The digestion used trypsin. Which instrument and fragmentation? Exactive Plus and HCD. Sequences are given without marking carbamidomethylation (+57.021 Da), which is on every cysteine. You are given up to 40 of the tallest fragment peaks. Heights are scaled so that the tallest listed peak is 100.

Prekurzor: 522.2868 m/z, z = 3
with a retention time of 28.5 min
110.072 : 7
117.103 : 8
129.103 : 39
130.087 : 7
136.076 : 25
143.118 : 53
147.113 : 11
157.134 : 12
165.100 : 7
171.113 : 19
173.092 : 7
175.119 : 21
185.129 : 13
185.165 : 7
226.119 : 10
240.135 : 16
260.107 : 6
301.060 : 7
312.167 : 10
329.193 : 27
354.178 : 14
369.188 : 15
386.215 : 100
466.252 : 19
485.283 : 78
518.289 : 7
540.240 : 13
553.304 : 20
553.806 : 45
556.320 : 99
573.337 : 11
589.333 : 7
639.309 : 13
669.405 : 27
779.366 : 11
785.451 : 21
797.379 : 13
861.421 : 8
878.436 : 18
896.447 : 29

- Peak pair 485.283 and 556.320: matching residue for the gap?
  It works out to 71.037, which fits alanine (A) (residue mass 71.037).

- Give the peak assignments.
  175.119 (y1); 329.193 (y3); 165.100 (y3++); 386.215 (y4); 485.283 (y5); 556.320 (y6); 669.405 (y7); 797.379 (b7); 896.447 (b8); 312.167 (y3-NH3); 369.188 (y4-NH3); 240.135 (b2-H2O); 779.366 (b7-H2O); 878.436 (b8-H2O); 143.118 (internal-AV-CO); 157.134 (internal-IA-CO); 171.113 (internal-AV); 185.129 (internal-IA); 226.119 (internal-PQ); 354.178 (internal-PQQ); 540.240 (internal-PQQGE); 639.309 (internal-PQQGEV)

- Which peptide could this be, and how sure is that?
  #1 EKPQQGEVIAVGPGR: near certain, 99%

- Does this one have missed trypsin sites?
  Count: 0.

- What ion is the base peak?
  mz=386.215; ion=y4; description=the last 4 residues (GPGR), charge 1+